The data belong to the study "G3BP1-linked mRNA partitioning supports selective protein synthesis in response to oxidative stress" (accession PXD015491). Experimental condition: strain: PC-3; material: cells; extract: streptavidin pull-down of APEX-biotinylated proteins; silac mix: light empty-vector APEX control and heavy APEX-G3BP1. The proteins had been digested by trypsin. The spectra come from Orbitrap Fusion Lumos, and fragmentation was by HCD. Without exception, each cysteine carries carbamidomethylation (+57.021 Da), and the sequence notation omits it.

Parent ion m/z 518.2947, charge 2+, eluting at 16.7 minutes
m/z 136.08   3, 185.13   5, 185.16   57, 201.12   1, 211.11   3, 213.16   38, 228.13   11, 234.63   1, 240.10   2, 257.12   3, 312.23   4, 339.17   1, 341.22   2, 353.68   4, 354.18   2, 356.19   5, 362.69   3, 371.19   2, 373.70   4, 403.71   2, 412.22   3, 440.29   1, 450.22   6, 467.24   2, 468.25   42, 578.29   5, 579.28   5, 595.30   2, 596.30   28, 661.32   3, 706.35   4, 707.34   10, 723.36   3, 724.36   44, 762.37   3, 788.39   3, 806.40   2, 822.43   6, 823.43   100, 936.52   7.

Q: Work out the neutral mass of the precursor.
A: Evaluating 2 × (m/z − 1.00728) gives 1034.575 Da.

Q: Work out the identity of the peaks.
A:
- 185.13: y1
- 371.19: y3
- 468.25: y4
- 234.63: y4²⁺
- 596.30: y5
- 724.36: y6
- 362.69: y6²⁺
- 823.43: y7
- 412.22: y7²⁺
- 936.52: y8
- 213.16: b2
- 312.23: b3
- 440.29: b4
- 578.29: y5-H2O
- 579.28: y5-NH3
- 706.35: y6-H2O
- 707.34: y6-NH3
- 353.68: y6-H2O²⁺
- 354.18: y6-NH3²⁺
- 806.40: y7-NH3
- 403.71: y7-NH3²⁺
- 185.16: a2
- 228.13: VQ internal
- 257.12: QQ internal
- 341.22: IVQ internal
- 356.19: VQQ internal

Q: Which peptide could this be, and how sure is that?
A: VIVQQPGER(+10.01) - 99%